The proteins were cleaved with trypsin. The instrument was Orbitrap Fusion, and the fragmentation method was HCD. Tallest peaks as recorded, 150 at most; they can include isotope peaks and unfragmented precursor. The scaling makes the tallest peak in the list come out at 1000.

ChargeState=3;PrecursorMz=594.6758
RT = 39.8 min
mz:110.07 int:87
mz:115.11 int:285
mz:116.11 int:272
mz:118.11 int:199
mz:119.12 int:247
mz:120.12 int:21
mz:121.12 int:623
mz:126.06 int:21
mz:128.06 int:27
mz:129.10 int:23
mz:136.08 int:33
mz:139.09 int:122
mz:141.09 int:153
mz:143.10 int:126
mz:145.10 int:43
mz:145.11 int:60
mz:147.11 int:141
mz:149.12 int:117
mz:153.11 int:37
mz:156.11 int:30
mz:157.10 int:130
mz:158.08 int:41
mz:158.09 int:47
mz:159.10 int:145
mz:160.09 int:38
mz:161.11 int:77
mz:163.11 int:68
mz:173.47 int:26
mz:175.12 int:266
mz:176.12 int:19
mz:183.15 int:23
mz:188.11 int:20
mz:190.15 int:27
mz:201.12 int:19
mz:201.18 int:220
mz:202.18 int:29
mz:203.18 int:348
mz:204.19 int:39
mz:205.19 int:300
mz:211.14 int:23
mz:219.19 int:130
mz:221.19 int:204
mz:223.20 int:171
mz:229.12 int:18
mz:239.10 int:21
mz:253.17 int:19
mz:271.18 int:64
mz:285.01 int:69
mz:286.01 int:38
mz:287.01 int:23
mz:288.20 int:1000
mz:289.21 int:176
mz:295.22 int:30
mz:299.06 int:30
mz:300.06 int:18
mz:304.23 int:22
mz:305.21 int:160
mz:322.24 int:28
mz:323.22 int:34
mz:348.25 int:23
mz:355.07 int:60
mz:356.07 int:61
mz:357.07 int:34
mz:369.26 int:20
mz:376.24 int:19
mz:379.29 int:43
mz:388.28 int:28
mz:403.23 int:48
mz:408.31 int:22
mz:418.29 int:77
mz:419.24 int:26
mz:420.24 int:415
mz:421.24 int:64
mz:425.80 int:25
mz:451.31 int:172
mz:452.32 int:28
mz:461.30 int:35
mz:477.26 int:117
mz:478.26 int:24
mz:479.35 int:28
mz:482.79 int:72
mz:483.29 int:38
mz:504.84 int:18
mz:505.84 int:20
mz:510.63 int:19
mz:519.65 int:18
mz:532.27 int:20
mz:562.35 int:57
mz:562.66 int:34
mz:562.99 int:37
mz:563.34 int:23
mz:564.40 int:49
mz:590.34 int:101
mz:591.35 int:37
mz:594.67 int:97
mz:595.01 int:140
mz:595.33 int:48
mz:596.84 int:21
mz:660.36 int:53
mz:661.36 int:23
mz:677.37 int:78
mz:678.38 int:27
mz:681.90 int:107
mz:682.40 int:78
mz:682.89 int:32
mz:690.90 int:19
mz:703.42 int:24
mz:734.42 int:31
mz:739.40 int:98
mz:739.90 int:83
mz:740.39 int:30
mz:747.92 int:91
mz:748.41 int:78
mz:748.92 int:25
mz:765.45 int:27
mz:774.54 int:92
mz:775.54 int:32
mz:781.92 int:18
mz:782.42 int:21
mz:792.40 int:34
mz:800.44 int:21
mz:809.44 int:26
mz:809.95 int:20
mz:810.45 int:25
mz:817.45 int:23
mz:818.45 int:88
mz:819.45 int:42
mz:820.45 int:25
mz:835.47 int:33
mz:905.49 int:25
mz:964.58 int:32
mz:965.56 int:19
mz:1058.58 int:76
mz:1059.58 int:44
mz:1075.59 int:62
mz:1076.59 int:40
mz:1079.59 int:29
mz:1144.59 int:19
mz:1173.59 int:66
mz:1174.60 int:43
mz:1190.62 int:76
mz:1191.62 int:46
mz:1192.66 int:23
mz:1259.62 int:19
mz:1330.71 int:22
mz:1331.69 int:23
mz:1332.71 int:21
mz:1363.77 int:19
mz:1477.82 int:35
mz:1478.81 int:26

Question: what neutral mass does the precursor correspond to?
Evaluating 3 × (m/z − 1.00728) gives 1781.006 Da.

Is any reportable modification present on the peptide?
Yep: an iTRAQ 8-plex tag on the N-terminus and an iTRAQ 8-plex tag on K6.

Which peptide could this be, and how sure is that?
  [+304.2054]-DGIIDK[+304.2054]EDLR: 99%

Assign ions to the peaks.
175.12 (y1+ +R), 288.20 (y2+ +L), 403.23 (y3+ +D), 532.27 (y4+ +E), 964.58 (y5+ +K[+304.2054]), 482.79 (y5++), 1079.59 (y6+ +D), 1192.66 (y7+ +I), 596.84 (y7++), 681.90 (y9++ +GI), 420.24 (b1+ +[+304.2054]-D), 477.26 (b2+ +G), 590.34 (b3+ +I), 703.42 (b4+ +I), 818.45 (b5+ +D), 747.92 (b8++ +K[+304.2054]ED), 158.09 (y1-NH3+), 271.18 (y2-NH3+), 800.44 (b5-H2O+), 1477.82 (b8-NH3+), 739.40 (b8-NH3++), 562.35 (a3+), 594.67 (precursor+++), 677.37 (internal DK[+304.2054]E), 792.40 (internal DK[+304.2054]ED), 115.11 (reporter ion), 116.11 (reporter ion), 118.11 (reporter ion), 119.12 (reporter ion), 120.12 (reporter ion), 121.12 (reporter ion), 176.12 (y1+ isotope), 289.21 (y2+ isotope), 421.24 (b1+ isotope), 478.26 (b2+ isotope), 483.29 (y5++ isotope), 591.35 (b3+ isotope), 595.01 (precursor+++ isotope), 678.38 (internal DK[+304.2054]E isotope), 682.40 (y9++ isotope), 739.90 (b8-NH3++ isotope), 748.41 (b8++ isotope), 748.92 (b8++ 2nd isotope), 819.45 (b5+ isotope), 820.45 (b5+ 2nd isotope), 1478.81 (b8-NH3+ isotope)

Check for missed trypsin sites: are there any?
1, located after K6.

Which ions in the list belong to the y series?
y1, y2, y3, y4, y5, y6, y7 and y9.

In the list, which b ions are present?
b1, b2, b3, b4, b5 and b8.

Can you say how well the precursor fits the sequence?
Error in ppm: -5.0 (calculated m/z 594.6788).